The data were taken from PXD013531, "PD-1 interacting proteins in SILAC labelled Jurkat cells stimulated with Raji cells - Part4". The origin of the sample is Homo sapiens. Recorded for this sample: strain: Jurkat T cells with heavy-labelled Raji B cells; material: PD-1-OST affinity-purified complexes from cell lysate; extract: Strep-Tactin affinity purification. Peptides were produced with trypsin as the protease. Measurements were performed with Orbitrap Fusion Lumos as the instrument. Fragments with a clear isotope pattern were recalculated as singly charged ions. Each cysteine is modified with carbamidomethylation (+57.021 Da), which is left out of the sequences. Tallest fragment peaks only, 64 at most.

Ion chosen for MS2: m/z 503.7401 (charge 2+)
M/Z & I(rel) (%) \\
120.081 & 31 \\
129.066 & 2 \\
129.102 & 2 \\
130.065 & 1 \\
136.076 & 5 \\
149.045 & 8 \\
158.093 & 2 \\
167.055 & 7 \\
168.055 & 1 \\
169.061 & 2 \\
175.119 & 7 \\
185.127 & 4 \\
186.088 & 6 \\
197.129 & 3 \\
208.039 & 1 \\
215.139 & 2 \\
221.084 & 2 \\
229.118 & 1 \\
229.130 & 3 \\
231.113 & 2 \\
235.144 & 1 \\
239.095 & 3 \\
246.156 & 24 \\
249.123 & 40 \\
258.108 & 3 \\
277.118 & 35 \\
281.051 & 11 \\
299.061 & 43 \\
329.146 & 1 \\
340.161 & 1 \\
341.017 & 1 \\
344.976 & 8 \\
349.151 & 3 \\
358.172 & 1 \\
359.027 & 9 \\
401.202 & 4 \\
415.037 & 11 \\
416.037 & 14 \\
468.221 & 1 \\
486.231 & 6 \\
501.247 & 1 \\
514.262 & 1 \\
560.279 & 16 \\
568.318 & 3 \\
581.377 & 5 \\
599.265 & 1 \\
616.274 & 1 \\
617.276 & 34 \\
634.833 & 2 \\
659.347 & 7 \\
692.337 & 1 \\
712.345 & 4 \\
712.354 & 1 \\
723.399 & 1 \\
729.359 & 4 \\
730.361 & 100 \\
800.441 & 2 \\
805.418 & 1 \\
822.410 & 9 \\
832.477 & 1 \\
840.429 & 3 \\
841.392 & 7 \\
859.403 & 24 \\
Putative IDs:
1. FELDTSER(+10) (confident, 99%)
Formula: C36[13C]6H65N7[15N]4O17; Precursor error: +1.4 ppm; Explained intensity: 52%; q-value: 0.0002; Taxon: Homo sapiens; Measured neutral mass: 1005.466 Da; Residues whose order the peaks leave open: D4-T5, S6-E7
Fragment ions: 730.361 = y6, 249.123 = a2, 277.118 = b2, 617.276 = y5, 120.081 = immonium F, 859.403 = y7, 841.392 = y7-H2O, 401.202 = y3, 185.127 = y1, 712.354 = y6-H2O, 599.265 = y5-H2O, 229.118 = int. LD